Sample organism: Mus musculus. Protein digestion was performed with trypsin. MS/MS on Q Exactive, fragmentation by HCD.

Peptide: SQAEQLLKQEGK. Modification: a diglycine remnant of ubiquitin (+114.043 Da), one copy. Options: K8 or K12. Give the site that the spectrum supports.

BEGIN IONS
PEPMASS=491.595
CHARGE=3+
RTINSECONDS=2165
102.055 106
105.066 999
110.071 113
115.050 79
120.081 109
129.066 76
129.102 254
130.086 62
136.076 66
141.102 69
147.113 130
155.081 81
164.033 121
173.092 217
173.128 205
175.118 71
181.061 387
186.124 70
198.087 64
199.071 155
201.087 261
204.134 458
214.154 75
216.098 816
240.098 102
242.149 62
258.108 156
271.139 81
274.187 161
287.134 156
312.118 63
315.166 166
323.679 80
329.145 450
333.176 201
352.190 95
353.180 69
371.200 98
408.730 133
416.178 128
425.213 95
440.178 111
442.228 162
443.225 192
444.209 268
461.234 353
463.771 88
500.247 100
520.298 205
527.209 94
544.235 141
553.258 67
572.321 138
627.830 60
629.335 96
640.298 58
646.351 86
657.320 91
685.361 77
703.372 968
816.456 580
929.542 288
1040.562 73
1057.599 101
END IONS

Looking at y2 at 204.134, y3 at 333.176 and y4 at 461.234, the match is with K8, not with K12. Site: K8. Peptide: SQAEQLLK(+114.04)QEGK.

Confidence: high
Peak assignments: immonium E at 102.055, y1-18 at 129.102, y1-17 at 130.086, y1 at 147.113, internal AE-28 at 173.092, y2-18 at 186.124, b2-18 at 198.087, b2-17 at 199.071, internal AE at 201.087, y2 at 204.134, internal QL-28 at 214.154, b2 at 216.098, internal EQ-18 at 240.098, internal QL at 242.149, internal EQ at 258.108, b3 at 287.134, y3-18 at 315.166, internal QAE at 329.145, y3 at 333.176, y5^2 at 352.190, y6^2 at 408.730, b4 at 416.178, internal AEQL at 442.228, y4-18 at 443.225, y4-17 at 444.209, y4 at 461.234, internal K(+114.04)QE at 500.247, y8-18^2 at 520.298, b5-17 at 527.209, b5 at 544.235, b6-17 at 640.298, b6 at 657.320, y5-18 at 685.361, y5 at 703.372, y6 at 816.456, y7 at 929.542, y8-17 at 1040.562, y8 at 1057.599